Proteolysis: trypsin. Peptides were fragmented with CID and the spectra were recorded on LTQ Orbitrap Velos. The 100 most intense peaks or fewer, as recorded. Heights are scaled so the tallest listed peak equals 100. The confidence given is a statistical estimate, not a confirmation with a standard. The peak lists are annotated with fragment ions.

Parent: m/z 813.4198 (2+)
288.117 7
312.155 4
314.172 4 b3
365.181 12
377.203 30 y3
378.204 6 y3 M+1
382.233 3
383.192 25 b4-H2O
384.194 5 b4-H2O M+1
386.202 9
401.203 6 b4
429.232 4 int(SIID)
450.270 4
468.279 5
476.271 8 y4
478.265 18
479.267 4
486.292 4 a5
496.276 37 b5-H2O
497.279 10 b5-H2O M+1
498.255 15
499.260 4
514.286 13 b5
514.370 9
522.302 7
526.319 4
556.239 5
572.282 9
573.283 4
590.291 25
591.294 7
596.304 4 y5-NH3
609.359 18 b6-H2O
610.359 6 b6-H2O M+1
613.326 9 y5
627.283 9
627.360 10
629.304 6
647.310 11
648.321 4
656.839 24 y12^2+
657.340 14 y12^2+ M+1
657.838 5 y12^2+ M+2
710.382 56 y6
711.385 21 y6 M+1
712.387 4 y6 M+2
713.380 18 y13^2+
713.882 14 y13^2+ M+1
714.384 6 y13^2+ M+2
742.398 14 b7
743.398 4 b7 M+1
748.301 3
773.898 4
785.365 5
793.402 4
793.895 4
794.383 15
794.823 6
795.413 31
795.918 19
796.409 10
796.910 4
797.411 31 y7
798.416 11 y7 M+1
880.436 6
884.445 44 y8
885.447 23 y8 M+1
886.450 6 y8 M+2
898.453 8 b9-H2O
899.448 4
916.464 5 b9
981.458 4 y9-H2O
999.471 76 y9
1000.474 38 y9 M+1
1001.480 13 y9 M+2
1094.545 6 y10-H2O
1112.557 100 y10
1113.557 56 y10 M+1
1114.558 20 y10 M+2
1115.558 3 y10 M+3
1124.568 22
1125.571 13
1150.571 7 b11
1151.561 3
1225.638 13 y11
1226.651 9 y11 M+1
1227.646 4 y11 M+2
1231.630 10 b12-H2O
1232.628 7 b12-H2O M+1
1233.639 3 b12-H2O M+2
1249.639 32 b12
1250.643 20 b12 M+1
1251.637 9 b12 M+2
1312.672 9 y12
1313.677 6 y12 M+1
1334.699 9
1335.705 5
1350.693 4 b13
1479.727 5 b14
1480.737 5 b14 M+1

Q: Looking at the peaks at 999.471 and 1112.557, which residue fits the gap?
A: Observed difference: 113.086. Matching residue: leucine or isoleucine (L/I). Residue mass: 113.084.

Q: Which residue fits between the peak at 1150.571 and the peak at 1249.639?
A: The separation is 99.068, consistent with valine (V) at residue mass 99.068.

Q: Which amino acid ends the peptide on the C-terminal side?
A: K (lysine).

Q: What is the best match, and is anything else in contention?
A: EALSIIDSSPHVTEK (confidence 99%)

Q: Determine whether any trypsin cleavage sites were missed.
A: No missed sites.

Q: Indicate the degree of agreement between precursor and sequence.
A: Referenced to the computed m/z of 813.4227, the error is -3.5 ppm.

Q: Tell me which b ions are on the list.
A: b3, b4, b5, b7, b9, b11, b12, b13 and b14.